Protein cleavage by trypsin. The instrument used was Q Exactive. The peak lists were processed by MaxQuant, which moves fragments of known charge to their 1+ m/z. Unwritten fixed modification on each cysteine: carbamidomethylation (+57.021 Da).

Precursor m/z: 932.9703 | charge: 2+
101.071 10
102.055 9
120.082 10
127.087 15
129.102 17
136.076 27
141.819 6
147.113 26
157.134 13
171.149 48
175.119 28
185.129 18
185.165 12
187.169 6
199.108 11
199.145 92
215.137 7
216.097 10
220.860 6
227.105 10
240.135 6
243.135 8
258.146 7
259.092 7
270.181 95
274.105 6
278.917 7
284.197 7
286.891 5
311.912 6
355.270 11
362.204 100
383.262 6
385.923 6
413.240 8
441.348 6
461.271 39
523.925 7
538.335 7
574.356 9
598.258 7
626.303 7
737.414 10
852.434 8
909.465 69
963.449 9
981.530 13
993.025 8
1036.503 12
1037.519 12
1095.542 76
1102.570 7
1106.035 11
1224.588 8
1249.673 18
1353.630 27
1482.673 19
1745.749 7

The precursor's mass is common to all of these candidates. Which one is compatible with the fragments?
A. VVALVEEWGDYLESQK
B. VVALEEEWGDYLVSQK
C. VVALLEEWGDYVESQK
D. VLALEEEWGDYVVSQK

The answer is B. A count of matched b and y ions gives 6 for A, 14 for B, 6 for C and 4 for D.

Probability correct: 0.99
Interpreted peaks:
ion	m/z
y1	147.113
y3	362.204
y4	461.271
y5	574.356
y6	737.414
y7	852.434
y8	909.465
y9	1095.542
y10	1224.588
y11	1353.630
y12	1482.673
b2	199.145
b3	270.181
b4	383.262
y1-H2O	129.102
y2-NH3	258.146
a2	171.149
a4	355.270
int AL-CO	157.134
int AL	185.129
int LE-CO	215.137
int SQ	216.097
int LE	243.135
int EE	259.092
int VAL	284.197
int VALE	413.240
imm. Q	101.071
imm. E	102.055
imm. Y	136.076